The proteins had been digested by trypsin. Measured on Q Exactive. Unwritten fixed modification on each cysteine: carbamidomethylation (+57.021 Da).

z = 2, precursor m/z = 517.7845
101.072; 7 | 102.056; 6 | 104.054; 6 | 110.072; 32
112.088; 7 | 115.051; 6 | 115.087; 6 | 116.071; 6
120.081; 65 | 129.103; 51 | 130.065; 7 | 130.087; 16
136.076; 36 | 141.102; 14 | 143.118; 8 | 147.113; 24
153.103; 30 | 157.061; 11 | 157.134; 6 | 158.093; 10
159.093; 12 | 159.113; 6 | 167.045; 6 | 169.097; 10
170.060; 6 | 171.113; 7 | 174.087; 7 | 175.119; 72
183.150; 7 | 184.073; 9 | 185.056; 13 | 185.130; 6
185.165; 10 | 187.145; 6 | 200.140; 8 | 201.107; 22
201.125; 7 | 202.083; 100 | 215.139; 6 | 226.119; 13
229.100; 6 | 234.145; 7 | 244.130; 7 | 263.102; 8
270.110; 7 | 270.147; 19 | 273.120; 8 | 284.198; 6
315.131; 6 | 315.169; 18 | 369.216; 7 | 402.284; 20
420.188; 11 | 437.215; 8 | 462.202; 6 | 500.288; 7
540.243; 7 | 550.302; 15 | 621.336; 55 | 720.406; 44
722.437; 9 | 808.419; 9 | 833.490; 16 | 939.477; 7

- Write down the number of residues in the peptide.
  Residues: 9.

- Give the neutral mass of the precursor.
  The calculation (m/z − 1.00728) × 2 returns 1033.554 Da.

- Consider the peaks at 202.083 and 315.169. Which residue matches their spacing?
  It works out to 113.086, which fits leucine or isoleucine (L/I) (residue mass 113.084).

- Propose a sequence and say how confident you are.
  SNIVALFDR
Assignment confidence: near certain, 99%

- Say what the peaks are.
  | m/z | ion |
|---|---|
| 112.088 | imm. R-NH3 |
| 120.081 | imm. F |
| 143.118 | internal-VA-CO |
| 157.134 | internal-AL-CO |
| 158.093 | y1-NH3 |
| 171.113 | internal-VA |
| 174.087 | a2 |
| 175.119 | y1 |
| 184.073 | b2-H2O |
| 185.056 | b2-NH3 |
| 185.130 | internal-AL |
| 202.083 | b2 |
| 263.102 | internal-FD |
| 273.120 | y2-NH3 |
| 284.198 | internal-IVA |
| 315.169 | b3 |
| 420.188 | y3-NH3 |
| 437.215 | y3 |
| 550.302 | y4 |
| 621.336 | y5 |
| 720.406 | y6 |
| 833.490 | y7 |

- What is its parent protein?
  ABC transporter (NCU02544, Q7SHS0), residues 571 to 579.

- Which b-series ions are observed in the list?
  b2 and b3.